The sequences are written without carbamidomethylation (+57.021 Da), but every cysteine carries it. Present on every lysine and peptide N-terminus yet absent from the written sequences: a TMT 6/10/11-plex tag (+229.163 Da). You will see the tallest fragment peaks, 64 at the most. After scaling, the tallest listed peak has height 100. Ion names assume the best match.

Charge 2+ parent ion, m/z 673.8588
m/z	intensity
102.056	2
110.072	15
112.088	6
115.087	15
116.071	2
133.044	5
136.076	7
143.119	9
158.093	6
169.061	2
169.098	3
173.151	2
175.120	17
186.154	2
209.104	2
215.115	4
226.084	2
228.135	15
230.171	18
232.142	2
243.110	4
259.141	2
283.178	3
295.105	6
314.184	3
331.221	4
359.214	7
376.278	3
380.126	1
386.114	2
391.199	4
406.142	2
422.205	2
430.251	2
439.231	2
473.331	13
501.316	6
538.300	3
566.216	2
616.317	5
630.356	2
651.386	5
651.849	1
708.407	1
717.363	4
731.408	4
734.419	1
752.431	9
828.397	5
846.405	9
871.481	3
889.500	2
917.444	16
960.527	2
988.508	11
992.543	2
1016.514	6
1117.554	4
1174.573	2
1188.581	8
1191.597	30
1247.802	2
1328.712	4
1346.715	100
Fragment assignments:
- y1, 175.12
- y2, 232.14
- y5, 501.32
- y6, 630.36
- y7, 731.41
- y10, 988.51
- b1, 359.21
- b2, 430.25
- b4, 616.32
- b5, 717.36
- b6, 846.41
- b7, 917.44
- b8, 1016.51
- y1-NH3, 158.09
- y2-NH3, 215.12
- y3-NH3, 314.18
- b6-H2O, 828.40
- a1, 331.22
- prec, 1346.72
- immonium E, 102.06
- immonium R-NH3, 112.09
- tag ion, 230.17
Proposed sequence: EAGETEAVVGR
Confidence in the match: 0.99
PTMs: only the fixed ones | Molecular formula: C53[13C]4H96N15[15N]O21 | Monoisotopic mass: 1345.7040 Da | Explained intensity: 54% | From protein: Triosephosphate isomerase (tpiA, Q0KCT2) | Protein positions: 132-142 | Neutral mass: 1345.703 Da | Residues whose order the peaks leave open: G3-E4

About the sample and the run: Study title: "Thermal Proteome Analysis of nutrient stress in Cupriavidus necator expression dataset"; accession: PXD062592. Sample: Cupriavidus necator H16. The sample: strain: H16; material: cells. Proteins were cut into peptides with trypsin. Spectrometer: Q Exactive. Fragment peaks have been charge-reduced to 1+ wherever their charge could be determined.